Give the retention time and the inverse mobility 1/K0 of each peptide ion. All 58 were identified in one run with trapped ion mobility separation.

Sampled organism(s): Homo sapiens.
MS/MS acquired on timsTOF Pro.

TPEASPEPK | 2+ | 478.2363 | 15.4 min | 0.818
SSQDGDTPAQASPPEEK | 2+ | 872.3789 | 25.0 min | 1.053
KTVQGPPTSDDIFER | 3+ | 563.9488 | 42.7 min | 0.806
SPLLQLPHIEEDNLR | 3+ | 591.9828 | 69.2 min | 0.878
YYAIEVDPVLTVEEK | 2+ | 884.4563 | 77.9 min | 1.112
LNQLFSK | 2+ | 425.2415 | 34.6 min | 0.785
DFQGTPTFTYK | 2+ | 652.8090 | 52.5 min | 0.951
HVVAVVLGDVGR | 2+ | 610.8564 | 47.5 min | 0.950
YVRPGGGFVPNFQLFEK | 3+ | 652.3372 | 75.2 min | 0.836
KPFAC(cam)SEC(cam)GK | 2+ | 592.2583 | 9.2 min | 0.873
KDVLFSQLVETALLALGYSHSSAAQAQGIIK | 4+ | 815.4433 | 108.1 min | 0.916
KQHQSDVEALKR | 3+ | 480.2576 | 2.9 min | 0.778
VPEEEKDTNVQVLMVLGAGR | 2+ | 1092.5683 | 67.9 min | 1.231
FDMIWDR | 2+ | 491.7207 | 63.5 min | 0.830
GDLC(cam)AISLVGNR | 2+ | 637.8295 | 56.8 min | 0.948
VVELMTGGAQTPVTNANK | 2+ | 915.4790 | 49.5 min | 1.124
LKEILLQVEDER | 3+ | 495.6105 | 52.7 min | 0.814
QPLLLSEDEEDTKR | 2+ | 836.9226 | 39.7 min | 1.111
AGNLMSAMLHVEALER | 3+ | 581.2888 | 76.1 min | 0.845
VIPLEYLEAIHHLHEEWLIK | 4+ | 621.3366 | 87.2 min | 0.892
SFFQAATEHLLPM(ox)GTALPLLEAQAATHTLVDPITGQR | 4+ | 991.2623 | 103.0 min | 1.027
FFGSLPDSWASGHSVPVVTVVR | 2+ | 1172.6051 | 82.1 min | 1.301
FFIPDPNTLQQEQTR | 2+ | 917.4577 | 70.0 min | 1.117
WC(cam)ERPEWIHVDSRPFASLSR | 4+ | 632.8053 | 62.6 min | 0.888
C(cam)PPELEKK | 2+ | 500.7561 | 11.6 min | 0.842
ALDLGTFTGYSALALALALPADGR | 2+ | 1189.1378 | 109.6 min | 1.312
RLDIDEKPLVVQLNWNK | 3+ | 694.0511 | 66.9 min | 0.912
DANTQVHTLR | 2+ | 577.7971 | 19.7 min | 0.910
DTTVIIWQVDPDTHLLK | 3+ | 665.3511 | 82.5 min | 0.902
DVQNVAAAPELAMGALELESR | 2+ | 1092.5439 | 92.3 min | 1.224
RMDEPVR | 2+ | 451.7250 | 11.3 min | 0.801
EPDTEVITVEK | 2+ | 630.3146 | 40.5 min | 0.920
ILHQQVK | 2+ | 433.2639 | 2.2 min | 0.810
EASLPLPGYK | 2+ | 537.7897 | 52.3 min | 0.852
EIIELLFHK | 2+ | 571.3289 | 70.3 min | 0.916
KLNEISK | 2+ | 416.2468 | 0.4 min | 0.773
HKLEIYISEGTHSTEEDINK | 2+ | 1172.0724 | 40.5 min | 1.270
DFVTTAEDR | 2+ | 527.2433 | 37.1 min | 0.865
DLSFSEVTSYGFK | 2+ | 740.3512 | 76.7 min | 1.020
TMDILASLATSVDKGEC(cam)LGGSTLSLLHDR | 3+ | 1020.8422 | 98.9 min | 1.239
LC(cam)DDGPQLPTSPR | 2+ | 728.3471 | 43.2 min | 0.983
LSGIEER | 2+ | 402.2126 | 21.6 min | 0.785
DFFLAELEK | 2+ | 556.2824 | 80.3 min | 0.905
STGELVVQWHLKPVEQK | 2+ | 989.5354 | 52.5 min | 1.190
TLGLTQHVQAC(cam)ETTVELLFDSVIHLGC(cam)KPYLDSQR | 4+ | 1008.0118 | 102.7 min | 1.150
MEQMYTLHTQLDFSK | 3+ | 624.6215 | 59.8 min | 0.912
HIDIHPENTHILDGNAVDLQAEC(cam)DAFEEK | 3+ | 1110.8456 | 65.8 min | 1.109
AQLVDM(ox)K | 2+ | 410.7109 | 15.9 min | 0.760
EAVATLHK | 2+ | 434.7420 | 12.9 min | 0.792
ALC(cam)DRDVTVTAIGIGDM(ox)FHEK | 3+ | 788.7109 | 60.0 min | 1.063
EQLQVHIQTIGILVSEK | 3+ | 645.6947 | 72.6 min | 0.928
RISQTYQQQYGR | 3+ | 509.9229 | 21.3 min | 0.795
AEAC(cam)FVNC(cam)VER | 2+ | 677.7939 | 40.1 min | 0.951
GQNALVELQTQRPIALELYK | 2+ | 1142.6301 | 74.3 min | 1.333
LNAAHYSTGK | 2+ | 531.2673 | 13.2 min | 0.857
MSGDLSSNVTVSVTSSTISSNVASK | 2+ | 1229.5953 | 62.4 min | 1.326
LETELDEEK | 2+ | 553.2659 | 30.4 min | 0.885
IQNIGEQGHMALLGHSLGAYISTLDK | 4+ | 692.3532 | 77.3 min | 0.954